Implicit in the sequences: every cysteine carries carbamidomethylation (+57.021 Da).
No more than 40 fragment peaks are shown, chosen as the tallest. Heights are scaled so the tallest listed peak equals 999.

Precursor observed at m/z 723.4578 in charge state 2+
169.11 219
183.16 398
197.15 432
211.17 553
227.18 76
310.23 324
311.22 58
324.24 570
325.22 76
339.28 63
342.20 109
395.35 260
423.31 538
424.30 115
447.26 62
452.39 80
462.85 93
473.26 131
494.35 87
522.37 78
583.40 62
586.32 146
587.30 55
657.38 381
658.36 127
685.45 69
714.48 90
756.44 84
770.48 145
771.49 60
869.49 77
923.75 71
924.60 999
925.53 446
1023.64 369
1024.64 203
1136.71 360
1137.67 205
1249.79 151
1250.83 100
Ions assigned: 339.28: y3, 452.39: y4, 583.40: y5, 924.60: y8, 462.85: y8(2+), 1023.64: y9, 1136.71: y10, 1249.79: y11, 197.15: b2, 310.23: b3, 423.31: b4, 522.37: b5, 169.11: a2, 395.35: a4, 494.35: a5, 424.30: b4 isotope, 925.53: y8 isotope, 1024.64: y9 isotope, 1137.67: y10 isotope, 1250.83: y11 isotope
Proposed peptides:
#1 VPIIVPIMMLAIK[Label:13C(6)15N(2)] (prob. 99%)
PTMs: a heavy SILAC label on K13; Molecular formula: C63[13C]6H124N12[15N]2O14S2; Calculated monoisotopic mass: 1444.9005 Da; Precursor mass error: +0.4 ppm; Intensity explained: 61%; Cleavages seen: 7 of 12; Observed mass: 1444.901 Da; Order taken from the database: V1-P2, P6-M8, A11-K13

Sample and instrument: The sample analysed here came from Homo sapiens. Measured on Orbitrap Fusion. The fragment scans are low resolution (about ±0.5 m/z).